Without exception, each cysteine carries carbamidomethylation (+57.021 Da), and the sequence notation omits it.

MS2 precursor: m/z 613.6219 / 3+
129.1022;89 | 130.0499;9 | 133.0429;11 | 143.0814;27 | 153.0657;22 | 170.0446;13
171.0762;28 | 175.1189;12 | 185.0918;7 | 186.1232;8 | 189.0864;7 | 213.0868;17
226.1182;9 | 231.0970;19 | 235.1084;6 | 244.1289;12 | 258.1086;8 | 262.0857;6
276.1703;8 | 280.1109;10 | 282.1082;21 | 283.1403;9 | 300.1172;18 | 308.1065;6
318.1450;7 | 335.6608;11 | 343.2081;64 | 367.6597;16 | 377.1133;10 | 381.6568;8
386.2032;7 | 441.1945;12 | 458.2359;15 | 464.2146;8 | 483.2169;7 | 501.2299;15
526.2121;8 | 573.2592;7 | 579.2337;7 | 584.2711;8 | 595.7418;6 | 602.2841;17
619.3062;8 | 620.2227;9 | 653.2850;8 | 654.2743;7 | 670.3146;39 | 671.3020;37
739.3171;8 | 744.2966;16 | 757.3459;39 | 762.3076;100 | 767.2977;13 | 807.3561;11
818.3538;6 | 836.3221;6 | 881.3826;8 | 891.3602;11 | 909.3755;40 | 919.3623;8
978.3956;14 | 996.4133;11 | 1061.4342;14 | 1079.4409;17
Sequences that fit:
  N(deam)GKYDLDFKSPDDPAR, probability 95%
Mods: deamidation on N1 | Elemental formula: C80H119N21O29 | Mass error: -2.4 ppm | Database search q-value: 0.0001 | Source protein: Beta-enolase (Eno3, P21550) | Protein's organism: Mus musculus | Measured neutral mass: 1837.844 Da
Peak annotations: [(175.1189, "y1"), (282.1082, "SPD-H2O internal"), (283.1403, "b3-H2O"), (300.1172, "SPD internal"), (335.6608, "y6^2"), (343.2081, "y3"), (458.2359, "y4"), (464.2146, "b4"), (573.2592, "y5"), (579.2337, "b5"), (653.2850, "y6-NH3"), (670.3146, "y6"), (757.3459, "y7"), (807.3561, "b7")]

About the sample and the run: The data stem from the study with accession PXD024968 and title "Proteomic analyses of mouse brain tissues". This sample is of Mus musculus origin. The protease here was trypsin. Fragment spectra were generated by HCD and measured on Q Exactive HF.